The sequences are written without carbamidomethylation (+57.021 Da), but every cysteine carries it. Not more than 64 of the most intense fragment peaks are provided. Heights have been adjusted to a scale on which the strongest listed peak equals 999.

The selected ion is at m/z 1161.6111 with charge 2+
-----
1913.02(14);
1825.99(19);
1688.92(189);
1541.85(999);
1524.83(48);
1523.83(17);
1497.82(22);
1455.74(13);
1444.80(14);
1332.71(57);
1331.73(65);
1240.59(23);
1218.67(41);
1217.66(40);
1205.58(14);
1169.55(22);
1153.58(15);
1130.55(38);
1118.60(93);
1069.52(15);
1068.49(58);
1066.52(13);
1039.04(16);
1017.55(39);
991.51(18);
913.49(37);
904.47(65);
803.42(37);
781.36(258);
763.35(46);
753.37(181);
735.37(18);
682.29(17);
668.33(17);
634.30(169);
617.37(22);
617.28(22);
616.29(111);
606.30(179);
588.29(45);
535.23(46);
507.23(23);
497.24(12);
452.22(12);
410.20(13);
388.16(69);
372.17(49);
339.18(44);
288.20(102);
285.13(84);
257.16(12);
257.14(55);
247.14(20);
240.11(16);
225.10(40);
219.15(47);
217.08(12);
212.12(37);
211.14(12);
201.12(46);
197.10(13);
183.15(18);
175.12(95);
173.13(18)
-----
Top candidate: FVYSHFPINVTLTGETVEIR (99%)
Formula: C108H164N26O31
Precursor mass error: +0.9 ppm
Bond coverage: 15 of 19
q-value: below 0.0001
From protein: Large ribosomal subunit protein uL6 alpha-beta domain-containing protein (PHATRDRAFT_19025, B7FUB2)
Protein positions: 109-128
Organism: Phaeodactylum tricornutum
Neutral mass: 2321.208 Da
Peaks accounted for:
173.13 → internal VT-CO
175.12 → y(1)
183.15 → internal PI-CO
197.10 → internal SH-CO
201.12 → internal VT
211.14 → internal PI
219.15 → a(2)
225.10 → internal SH
247.14 → b(2)
257.14 → internal HF-CO
285.13 → internal HF
288.20 → y(2)
372.17 → internal SHF
388.16 → internal YSH
410.20 → b(3)
497.24 → b(4)
535.23 → internal YSHF
606.30 → a(5)
616.29 → b(5)-H2O
617.37 → y(5)
634.30 → b(5)
753.37 → a(6)
763.35 → b(6)-H2O
781.36 → b(6)
803.42 → y(7)
904.47 → y(8)
913.49 → y(16)^2
991.51 → b(8)
1017.55 → y(9)
1118.60 → y(10)
1217.66 → y(11)
1218.67 → y(11) M+1
1331.73 → y(12)
1444.80 → y(13)
1523.83 → y(14)-H2O
1524.83 → y(14)-NH3
1541.85 → y(14)
1688.92 → y(15)
1825.99 → y(16)
1913.02 → y(17)

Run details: Derived from Phaeodactylum tricornutum. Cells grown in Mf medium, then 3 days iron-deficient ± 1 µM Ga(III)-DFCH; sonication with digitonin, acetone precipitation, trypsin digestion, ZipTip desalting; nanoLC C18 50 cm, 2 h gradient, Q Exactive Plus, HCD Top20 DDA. enzyme=trypsin. MS used: Q Exactive Plus.